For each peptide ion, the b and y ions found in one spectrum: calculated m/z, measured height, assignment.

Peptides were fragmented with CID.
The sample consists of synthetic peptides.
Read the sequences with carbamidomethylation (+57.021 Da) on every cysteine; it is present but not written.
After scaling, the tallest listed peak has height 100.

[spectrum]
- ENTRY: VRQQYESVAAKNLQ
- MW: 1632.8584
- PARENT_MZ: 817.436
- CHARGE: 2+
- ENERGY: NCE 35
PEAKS
pic 256.177 / 2 "b2"
pic 260.160 / 1 "y2"
pic 372.224 / 1 "y7^2"
pic 374.203 / 4 "y3"
pic 384.235 / 3 "b3"
pic 446.220 / 1 "b7^2"
pic 480.261 / 2 "y9^2"
pic 502.298 / 18 "y4"
pic 512.294 / 7 "b4"
pic 531.272 / 4 "b9^2"
pic 566.791 / 3 "b10^2"
pic 573.336 / 17 "y5"
pic 625.822 / 1 "y11^2"
pic 630.838 / 10 "b11^2"
pic 644.373 / 20 "y6"
pic 675.357 / 12 "b5"
pic 687.860 / 54 "b12^2"
pic 743.441 / 12 "y7"
pic 744.402 / 100 "b13^2"
pic 767.902 / 2 "y13^2"
pic 804.400 / 28 "b6"
pic 830.473 / 8 "y8"
pic 891.432 / 12 "b7"
pic 959.516 / 3 "y9"
pic 990.500 / 68 "b8"
pic 1061.537 / 71 "b9"
pic 1122.579 / 3 "y10"
pic 1132.575 / 94 "b10"
pic 1250.638 / 1 "y11"
pic 1260.670 / 40 "b11"
pic 1374.712 / 3 "b12"
pic 1378.696 / 2 "y12"
pic 1487.797 / 2 "b13"

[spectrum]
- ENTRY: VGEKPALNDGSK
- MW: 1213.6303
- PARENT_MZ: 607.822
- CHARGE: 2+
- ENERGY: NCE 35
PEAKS
pic 234.145 / 1 "y2"
pic 286.140 / 5 "b3"
pic 291.166 / 12 "y3"
pic 317.164 / 1 "y6^2"
pic 348.208 / 1 "b7^2"
pic 401.209 / 1 "y8^2"
pic 405.229 / 1 "b8^2"
pic 406.193 / 2 "y4"
pic 414.235 / 5 "b4"
pic 462.743 / 1 "b9^2"
pic 465.256 / 9 "y9^2"
pic 491.254 / 1 "b10^2"
pic 511.287 / 5 "b5"
pic 520.236 / 4 "y5"
pic 529.777 / 2 "y10^2"
pic 558.288 / 13 "y11^2"
pic 582.325 / 2 "b6"
pic 633.320 / 3 "y6"
pic 695.409 / 3 "b7"
pic 704.357 / 4 "y7"
pic 801.410 / 100 "y8"
pic 809.452 / 2 "b8"
pic 924.479 / 16 "b9"
pic 929.505 / 4 "y9"
pic 981.500 / 1 "b10"
pic 1058.548 / 1 "y10"
pic 1068.532 / 3 "b11"
pic 1115.569 / 1 "y11"

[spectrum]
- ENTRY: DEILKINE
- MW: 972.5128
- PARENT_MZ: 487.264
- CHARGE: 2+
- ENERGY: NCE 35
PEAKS
pic 148.060 / 3 "y1"
pic 245.077 / 67 "b2"
pic 252.145 / 1 "y4^2"
pic 262.103 / 7 "y2"
pic 300.174 / 1 "b5^2"
pic 308.687 / 1 "y5^2"
pic 358.161 / 44 "b3"
pic 365.229 / 7 "y6^2"
pic 375.187 / 7 "y3"
pic 413.737 / 2 "b7^2"
pic 429.750 / 1 "y7^2"
pic 471.245 / 20 "b4"
pic 503.282 / 33 "y4"
pic 599.340 / 6 "b5"
pic 616.366 / 100 "y5"
pic 712.424 / 13 "b6"
pic 729.451 / 91 "y6"
pic 826.467 / 16 "b7"
pic 858.493 / 1 "y7"

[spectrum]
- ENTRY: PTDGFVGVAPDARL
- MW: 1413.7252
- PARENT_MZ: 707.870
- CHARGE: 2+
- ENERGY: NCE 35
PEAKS
pic 199.108 / 1 "b2"
pic 288.203 / 2 "y2"
pic 314.135 / 12 "b3"
pic 359.240 / 43 "y3"
pic 371.156 / 3 "b4"
pic 371.216 / 3 "y7^2"
pic 449.261 / 1 "y9^2"
pic 474.267 / 2 "y4"
pic 518.225 / 17 "b5"
pic 551.306 / 1 "y11^2"
pic 571.320 / 47 "y5"
pic 617.293 / 32 "b6"
pic 642.323 / 88 "b13^2"
pic 642.357 / 88 "y6"
pic 659.344 / 1 "y13^2"
pic 674.314 / 7 "b7"
pic 741.425 / 13 "y7"
pic 773.383 / 28 "b8"
pic 798.447 / 100 "y8"
pic 844.420 / 26 "b9"
pic 897.515 / 47 "y9"
pic 941.473 / 1 "b10"
pic 1044.584 / 5 "y10"
pic 1056.500 / 30 "b11"
pic 1101.605 / 7 "y11"
pic 1127.537 / 1 "b12"
pic 1216.632 / 8 "y12"
pic 1283.638 / 1 "b13"
pic 1317.680 / 1 "y13"

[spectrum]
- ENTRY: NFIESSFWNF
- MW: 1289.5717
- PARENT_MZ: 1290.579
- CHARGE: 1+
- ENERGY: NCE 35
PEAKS
pic 375.203 / 1 "b3"
pic 466.208 / 5 "y3"
pic 504.245 / 8 "b4"
pic 591.277 / 20 "b5"
pic 613.277 / 6 "y4"
pic 678.309 / 9 "b6"
pic 700.309 / 8 "y5"
pic 787.341 / 17 "y6"
pic 825.378 / 26 "b7"
pic 916.384 / 18 "y7"
pic 1011.457 / 100 "b8"
pic 1029.468 / 13 "y8"
pic 1125.500 / 100 "b9"
pic 1176.536 / 3 "y9"

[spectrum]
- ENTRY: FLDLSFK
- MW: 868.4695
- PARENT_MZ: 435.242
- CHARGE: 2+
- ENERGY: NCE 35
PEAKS
pic 147.113 / 1 "y1"
pic 261.160 / 25 "b2"
pic 294.181 / 2 "y2"
pic 361.708 / 1 "y6^2"
pic 376.187 / 6 "b3"
pic 381.213 / 5 "y3"
pic 489.271 / 1 "b4"
pic 494.297 / 6 "y4"
pic 576.303 / 1 "b5"
pic 609.324 / 100 "y5"
pic 722.408 / 9 "y6"
pic 723.371 / 4 "b6"

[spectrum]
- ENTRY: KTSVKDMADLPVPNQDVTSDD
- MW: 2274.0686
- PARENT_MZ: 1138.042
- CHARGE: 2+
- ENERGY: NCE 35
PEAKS
pic 416.250 / 1 "b4"
pic 437.151 / 1 "y4"
pic 536.220 / 2 "y5"
pic 544.345 / 2 "b5"
pic 545.284 / 1 "b10^2"
pic 643.345 / 1 "b12^2"
pic 651.247 / 1 "y6"
pic 659.372 / 3 "b6"
pic 779.305 / 2 "y7"
pic 790.413 / 4 "b7"
pic 812.922 / 2 "b15^2"
pic 861.450 / 8 "b8"
pic 870.435 / 6 "b16^2"
pic 893.348 / 1 "y8"
pic 919.969 / 8 "b17^2"
pic 930.420 / 1 "y17^2"
pic 970.493 / 4 "b18^2"
pic 976.477 / 40 "b9"
pic 990.401 / 97 "y9"
pic 1014.009 / 2 "b19^2"
pic 1023.470 / 1 "y19^2"
pic 1071.523 / 36 "b20^2"
pic 1089.469 / 60 "y10"
pic 1089.561 / 60 "b10"
pic 1186.522 / 39 "y11"
pic 1186.614 / 39 "b11"
pic 1285.682 / 100 "b12"
pic 1299.606 / 36 "y12"
pic 1382.735 / 1 "b13"
pic 1414.633 / 2 "y13"
pic 1485.670 / 2 "y14"
pic 1496.778 / 2 "b14"
pic 1616.711 / 3 "y15"
pic 1624.836 / 3 "b15"
pic 1731.738 / 1 "y16"
pic 1739.863 / 3 "b16"
pic 1838.932 / 1 "b17"
pic 1859.833 / 1 "y17"
pic 1939.979 / 1 "b18"
pic 1958.901 / 1 "y18"

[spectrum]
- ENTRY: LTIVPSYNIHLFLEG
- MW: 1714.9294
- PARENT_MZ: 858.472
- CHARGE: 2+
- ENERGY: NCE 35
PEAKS
pic 318.166 / 1 "y3"
pic 328.223 / 5 "b3"
pic 427.292 / 17 "b4"
pic 465.234 / 1 "y4"
pic 471.756 / 1 "y8^2"
pic 524.344 / 1 "b5"
pic 553.287 / 1 "y9^2"
pic 578.318 / 1 "y5"
pic 596.803 / 1 "y10^2"
pic 611.376 / 1 "b6"
pic 626.358 / 1 "b11^2"
pic 645.330 / 11 "y11^2"
pic 694.864 / 12 "y12^2"
pic 699.893 / 2 "b12^2"
pic 715.377 / 6 "y6"
pic 751.406 / 3 "y13^2"
pic 756.435 / 8 "b13^2"
pic 774.440 / 1 "b7"
pic 801.930 / 1 "y14^2"
pic 820.956 / 12 "b14^2"
pic 828.461 / 2 "y7"
pic 888.483 / 1 "b8"
pic 942.504 / 4 "y8"
pic 1001.567 / 2 "b9"
pic 1105.568 / 2 "y9"
pic 1138.625 / 1 "b10"
pic 1192.600 / 2 "y10"
pic 1251.710 / 2 "b11"
pic 1289.652 / 100 "y11"
pic 1388.721 / 5 "y12"
pic 1398.778 / 3 "b12"
pic 1501.805 / 1 "y13"
pic 1511.862 / 1 "b13"
pic 1602.853 / 1 "y14"

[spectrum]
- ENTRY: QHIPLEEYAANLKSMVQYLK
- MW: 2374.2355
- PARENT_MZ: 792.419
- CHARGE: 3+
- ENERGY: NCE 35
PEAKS
pic 260.197 / 7 "y2"
pic 266.125 / 16 "b2"
pic 276.163 / 4 "y4^2"
pic 379.209 / 61 "b3"
pic 423.260 / 22 "y3"
pic 424.219 / 13 "b7^2"
pic 476.262 / 6 "b4"
pic 541.269 / 9 "b9^2"
pic 551.319 / 21 "y4"
pic 555.323 / 18 "y9^2"
pic 589.346 / 7 "b5"
pic 612.344 / 25 "y10^2"
pic 650.387 / 27 "y5"
pic 683.382 / 42 "y12^2"
pic 690.351 / 19 "b12^2"
pic 718.388 / 31 "b6"
pic 754.399 / 24 "b13^2"
pic 764.913 / 86 "y13^2"
pic 781.428 / 84 "y6"
pic 829.435 / 99 "y14^2"
pic 847.431 / 17 "b7"
pic 863.435 / 3 "b15^2"
pic 868.460 / 100 "y7"
pic 893.956 / 32 "y15^2"
pic 912.969 / 14 "b16^2"
pic 976.999 / 16 "b17^2"
pic 996.555 / 67 "y8"
pic 1010.494 / 14 "b8"
pic 1058.530 / 24 "b18^2"
pic 1081.531 / 39 "b9"
pic 1109.639 / 17 "y9"
pic 1115.072 / 29 "b19^2"
pic 1124.096 / 10 "y19^2"
pic 1152.568 / 5 "b10"
pic 1223.682 / 18 "y10"
pic 1266.611 / 1 "b11"
pic 1294.719 / 7 "y11"
pic 1365.756 / 2 "y12"
pic 1379.695 / 1 "b12"
pic 1528.819 / 5 "y13"
pic 1824.931 / 1 "b16"